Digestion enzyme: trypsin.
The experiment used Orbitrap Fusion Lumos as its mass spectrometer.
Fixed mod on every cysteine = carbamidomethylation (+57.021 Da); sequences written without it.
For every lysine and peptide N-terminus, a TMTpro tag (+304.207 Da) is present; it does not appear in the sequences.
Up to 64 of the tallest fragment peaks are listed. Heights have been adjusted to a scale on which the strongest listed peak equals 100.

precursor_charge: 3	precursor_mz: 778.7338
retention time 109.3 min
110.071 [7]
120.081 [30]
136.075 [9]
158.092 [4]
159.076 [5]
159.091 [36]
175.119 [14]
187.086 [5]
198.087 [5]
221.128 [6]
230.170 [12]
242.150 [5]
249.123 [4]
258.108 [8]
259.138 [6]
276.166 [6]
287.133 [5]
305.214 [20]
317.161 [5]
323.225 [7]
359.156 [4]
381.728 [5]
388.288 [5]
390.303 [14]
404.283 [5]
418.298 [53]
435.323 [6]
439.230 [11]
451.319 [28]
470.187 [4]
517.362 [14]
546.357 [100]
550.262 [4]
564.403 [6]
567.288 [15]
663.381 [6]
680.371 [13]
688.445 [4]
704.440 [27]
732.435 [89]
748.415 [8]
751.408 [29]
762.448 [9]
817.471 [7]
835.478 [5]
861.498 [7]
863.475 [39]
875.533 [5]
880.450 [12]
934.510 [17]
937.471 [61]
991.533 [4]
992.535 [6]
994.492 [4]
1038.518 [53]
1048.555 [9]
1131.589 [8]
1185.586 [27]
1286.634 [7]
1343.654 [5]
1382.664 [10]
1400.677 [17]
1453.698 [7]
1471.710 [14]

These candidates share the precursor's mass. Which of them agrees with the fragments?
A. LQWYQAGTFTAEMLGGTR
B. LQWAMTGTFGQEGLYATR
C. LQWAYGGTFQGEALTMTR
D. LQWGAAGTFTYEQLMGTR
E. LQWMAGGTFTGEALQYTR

Option E. Count the b and y ions that match: 5 for A, 10 for B, 5 for C, 5 for D and 21 for E.

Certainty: 99%
Peak assignments: imm. F at 120.081 | imm. Y at 136.075 | y1-NH3+ at 158.092 | int. GT at 159.076 | imm. W at 159.091 | y1+ at 175.119 | int. TF-CO at 221.128 | int. LQ at 242.150 | int. TF at 249.123 | int. GEA at 258.108 | y2-NH3+ at 259.138 | y2+ at 276.166 | int. AGGT at 287.133 | intact tag at 305.214 | int. TGEA at 359.156 | a1+ at 390.303 | b1+ at 418.298 | y3+ at 439.230 | b2+ at 546.357 | y4-NH3+ at 550.262 | y4+ at 567.288 | y5+ at 680.371 | a3+ at 704.440 | b3+ at 732.435 | y6+ at 751.408 | a4+ at 835.478 | b4+ at 863.475 | y7+ at 880.450 | b5+ at 934.510 | y8+ at 937.471 | b6+ at 991.533 | y9+ at 1038.518 | b7+ at 1048.555 | b8-H2O+ at 1131.589 | y10+ at 1185.586 | y11+ at 1286.634 | y12+ at 1343.654 | y13-H2O+ at 1382.664 | y13+ at 1400.677 | y14-H2O+ at 1453.698 | y14+ at 1471.710